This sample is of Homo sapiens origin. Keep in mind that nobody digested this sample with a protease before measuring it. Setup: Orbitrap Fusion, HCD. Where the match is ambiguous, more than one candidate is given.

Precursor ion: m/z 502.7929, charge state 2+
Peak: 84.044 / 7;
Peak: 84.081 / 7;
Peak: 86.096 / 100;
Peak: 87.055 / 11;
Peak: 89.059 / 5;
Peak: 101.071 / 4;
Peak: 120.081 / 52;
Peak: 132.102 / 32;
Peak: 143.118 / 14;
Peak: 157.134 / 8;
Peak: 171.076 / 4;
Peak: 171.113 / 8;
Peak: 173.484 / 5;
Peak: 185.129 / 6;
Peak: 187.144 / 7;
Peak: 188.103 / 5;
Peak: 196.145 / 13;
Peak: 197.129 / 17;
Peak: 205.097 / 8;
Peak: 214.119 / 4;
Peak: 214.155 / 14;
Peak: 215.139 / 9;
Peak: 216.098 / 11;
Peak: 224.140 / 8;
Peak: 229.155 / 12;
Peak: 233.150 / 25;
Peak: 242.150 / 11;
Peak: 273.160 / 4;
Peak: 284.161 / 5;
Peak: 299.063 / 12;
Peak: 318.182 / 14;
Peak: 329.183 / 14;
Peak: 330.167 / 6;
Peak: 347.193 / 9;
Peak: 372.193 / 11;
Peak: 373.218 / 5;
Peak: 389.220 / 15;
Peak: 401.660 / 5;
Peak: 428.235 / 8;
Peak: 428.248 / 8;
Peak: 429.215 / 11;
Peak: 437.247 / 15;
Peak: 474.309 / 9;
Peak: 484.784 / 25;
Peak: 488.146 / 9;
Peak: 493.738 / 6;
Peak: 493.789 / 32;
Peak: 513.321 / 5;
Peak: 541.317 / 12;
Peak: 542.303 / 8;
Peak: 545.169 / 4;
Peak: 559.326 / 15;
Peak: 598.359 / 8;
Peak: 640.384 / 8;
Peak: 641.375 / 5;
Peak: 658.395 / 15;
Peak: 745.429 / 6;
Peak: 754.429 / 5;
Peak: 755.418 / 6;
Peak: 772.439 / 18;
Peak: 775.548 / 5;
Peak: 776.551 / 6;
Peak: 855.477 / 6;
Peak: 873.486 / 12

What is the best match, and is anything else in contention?
1. QLFGLVNTL | very strong, 99%

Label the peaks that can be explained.
* 84.044 = Q-17 immonium
* 86.096 = L/I immonium
* 87.055 = N immonium
* 101.071 = a(1)
* 120.081 = F immonium
* 132.102 = y(1)
* 143.118 = internal GL-28
* 171.113 = internal GL
* 188.103 = internal NT-28
* 205.097 = internal FG
* 214.119 = internal VN
* 214.155 = a(2)
* 215.139 = y(2)-18
* 216.098 = internal NT
* 224.140 = b(2)-18
* 233.150 = y(2)
* 242.150 = b(2)
* 318.182 = internal LFG
* 329.183 = y(3)-18
* 330.167 = y(3)-17
* 347.193 = y(3)
* 372.193 = b(3)-17
* 389.220 = b(3)
* 428.235 = b(4)-18
* 428.248 = y(4)-18
* 429.215 = b(4)-17
* 493.789 = precursor-18^2+
* 541.317 = b(5)-18
* 542.303 = b(5)-17
* 559.326 = b(5)
* 598.359 = y(6)-18
* 640.384 = b(6)-18
* 658.395 = b(6)
* 745.429 = y(7)-18
* 754.429 = b(7)-18
* 755.418 = b(7)-17
* 772.439 = b(7)
* 855.477 = b(8)-18
* 873.486 = b(8)

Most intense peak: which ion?
For m/z 86.096, the assignment is L/I immonium: the immonium ion of leucine or isoleucine.

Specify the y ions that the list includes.
y1, y2 and y3.

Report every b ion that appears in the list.
b2, b3, b5, b6, b7 and b8.

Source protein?
Serine/threonine-protein kinase mTOR (MTOR, P42345), residues 2200 to 2208.